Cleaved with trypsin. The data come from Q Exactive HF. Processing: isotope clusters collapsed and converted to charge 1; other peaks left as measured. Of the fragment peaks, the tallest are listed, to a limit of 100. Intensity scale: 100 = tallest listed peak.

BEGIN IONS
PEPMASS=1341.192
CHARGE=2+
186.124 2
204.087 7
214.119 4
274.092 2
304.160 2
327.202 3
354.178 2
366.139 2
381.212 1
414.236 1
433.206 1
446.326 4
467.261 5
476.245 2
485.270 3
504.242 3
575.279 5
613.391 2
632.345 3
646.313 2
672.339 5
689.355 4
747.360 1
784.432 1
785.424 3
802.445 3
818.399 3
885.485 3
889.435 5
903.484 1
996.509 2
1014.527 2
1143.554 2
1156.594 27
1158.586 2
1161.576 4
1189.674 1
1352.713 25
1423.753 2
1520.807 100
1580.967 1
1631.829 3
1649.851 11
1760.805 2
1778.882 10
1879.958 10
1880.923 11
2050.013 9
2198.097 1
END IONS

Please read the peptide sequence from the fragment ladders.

The precursor is at m/z 1341.192, its charge is 2+, and its neutral mass is 2680.369 Da.

y ions, from the C-terminus, starting at water plus a proton (19.018):
y2 304.160: +285.142 = possibly E + R, or V + W (order not shown)
y3 433.206: +129.046 = E
y4 504.242: +71.036 = A
y5 575.279: +71.037 = A
y6 646.313: +71.034 = A
y7 747.360: +101.047 = T
y8 818.399: +71.039 = A
y9 889.435: +71.036 = A
y? 1156.594: +267.159 = an unresolved gap
y? 1352.713: +196.119 = possibly P + V (order not shown)
y? 1423.753: +71.040 = A
y? 1520.807: +97.054 = P
y? 1649.851: +129.044 = E
y? 1778.882: +129.031 = E
Subtracting the last y ion from MH+: 902.49 = an unresolved gap

b ladder from the N-terminus, baseline proton = 1.007:
b2 214.119: +213.112 = possibly G + R, or N + V (order not shown)
b3 327.202: +113.083 = L/I
b4 414.236: +87.034 = S
b5 485.270: +71.034 = A
b6 632.345: +147.075 = F
b7 689.355: +57.010 = G
b8 802.445: +113.090 = L/I
b9 903.484: +101.039 = T
b11 1161.576: +258.092 = a mass that would fit E + E

These steps get as far as <gap 213.112>LSAFGLTEEPA<gap 196.119><gap 267.159>AATAAAE<gap 285.142>, leaving the gaps open. L = Leu or Ile.

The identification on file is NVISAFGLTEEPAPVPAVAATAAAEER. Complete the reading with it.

The gap of 213.112 is NV, calculated 213.111.
The gap of 196.119 is PV, calculated 196.121.
The gap of 267.159 is PAV, calculated 267.158.
The gap of 285.142 is ER, calculated 285.144.
Its calculated mass is 2680.371 Da, and the precursor gives 2680.369.

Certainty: very high
Peak labels: 186.124 = a2, 214.119 = b2, 304.160 = y2, 327.202 = b3, 414.236 = b4, 433.206 = y3, 467.261 = b5-H2O, 485.270 = b5, 504.242 = y4, 575.279 = y5, 632.345 = b6, 646.313 = y6, 672.339 = b7-NH3, 689.355 = b7, 747.360 = y7, 784.432 = b8-H2O, 785.424 = b8-NH3, 802.445 = b8, 818.399 = y8, 885.485 = b9-H2O, 889.435 = y9, 903.484 = b9, 1014.527 = b10-H2O, 1143.554 = b11-H2O, 1156.594 = y12, 1161.576 = b11, 1352.713 = y14, 1423.753 = y15, 1520.807 = y16, 1631.829 = y17-H2O, 1649.851 = y17, 1778.882 = y18, 1879.958 = y19, 2050.013 = y21